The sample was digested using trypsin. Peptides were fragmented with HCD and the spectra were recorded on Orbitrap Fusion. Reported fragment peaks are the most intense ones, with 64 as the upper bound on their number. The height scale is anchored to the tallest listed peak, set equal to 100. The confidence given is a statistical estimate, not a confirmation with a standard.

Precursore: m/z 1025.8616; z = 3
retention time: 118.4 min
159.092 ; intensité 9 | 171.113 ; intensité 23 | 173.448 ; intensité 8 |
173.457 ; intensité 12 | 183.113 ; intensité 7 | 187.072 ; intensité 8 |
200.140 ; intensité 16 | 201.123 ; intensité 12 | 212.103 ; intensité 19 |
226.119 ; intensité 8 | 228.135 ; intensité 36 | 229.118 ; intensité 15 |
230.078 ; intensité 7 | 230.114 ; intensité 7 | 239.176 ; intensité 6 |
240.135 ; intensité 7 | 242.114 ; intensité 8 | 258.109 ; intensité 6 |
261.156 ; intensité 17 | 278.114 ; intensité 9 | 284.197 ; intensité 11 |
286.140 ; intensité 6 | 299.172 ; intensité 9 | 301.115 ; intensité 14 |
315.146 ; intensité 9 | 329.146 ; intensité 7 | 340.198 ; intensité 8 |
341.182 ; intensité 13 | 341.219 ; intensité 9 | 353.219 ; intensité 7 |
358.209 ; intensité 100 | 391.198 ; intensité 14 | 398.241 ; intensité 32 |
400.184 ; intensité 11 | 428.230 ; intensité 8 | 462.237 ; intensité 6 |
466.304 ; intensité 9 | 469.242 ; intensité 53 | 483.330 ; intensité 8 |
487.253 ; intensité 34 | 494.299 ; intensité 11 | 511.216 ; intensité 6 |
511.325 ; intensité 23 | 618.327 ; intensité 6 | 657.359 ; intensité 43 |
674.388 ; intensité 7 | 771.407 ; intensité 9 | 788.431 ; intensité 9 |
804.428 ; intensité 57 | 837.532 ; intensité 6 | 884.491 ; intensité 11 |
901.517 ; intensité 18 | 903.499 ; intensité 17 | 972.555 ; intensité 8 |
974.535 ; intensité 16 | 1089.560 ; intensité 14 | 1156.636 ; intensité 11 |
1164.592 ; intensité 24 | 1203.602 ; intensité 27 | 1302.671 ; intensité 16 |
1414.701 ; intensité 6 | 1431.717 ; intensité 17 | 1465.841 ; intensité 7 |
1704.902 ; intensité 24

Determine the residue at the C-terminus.
That is lysine (K).

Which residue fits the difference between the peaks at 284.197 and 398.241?
The gap comes to 114.044. The residue that fits is asparagine (N), residue mass 114.043.

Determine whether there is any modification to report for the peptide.
Modifications to report: none.

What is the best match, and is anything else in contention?
AVLNIYNLAGEQTGTVEVNDAVFGIEPNK
Confidence: 99%

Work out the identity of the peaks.
171.113	b2
183.113	internal TV-18
187.072	internal GE
200.140	internal LN-28
201.123	internal TV
212.103	internal PN
228.135	internal LN
229.118	internal VE
230.078	internal ND
230.114	internal QT
258.109	internal EQ
261.156	y2
278.114	internal YN
284.197	b3
286.140	internal DAV
299.172	internal NLA
301.115	internal NDA
329.146	internal VND
340.198	y3-18
341.182	y3-17
341.219	internal LNI
358.209	y3
391.198	internal NIY
398.241	b4
400.184	internal VNDA
462.237	internal YNLA
469.242	y4-18
483.330	a5
487.253	y4
494.299	b5-17
511.325	b5
657.359	y6
674.388	b6
771.407	b7-17
788.431	b7
804.428	y7
884.491	b8-17
901.517	b8
903.499	y8
972.555	b9
974.535	y9
1089.560	y10
1203.602	y11
1302.671	y12
1414.701	y13-17
1431.717	y13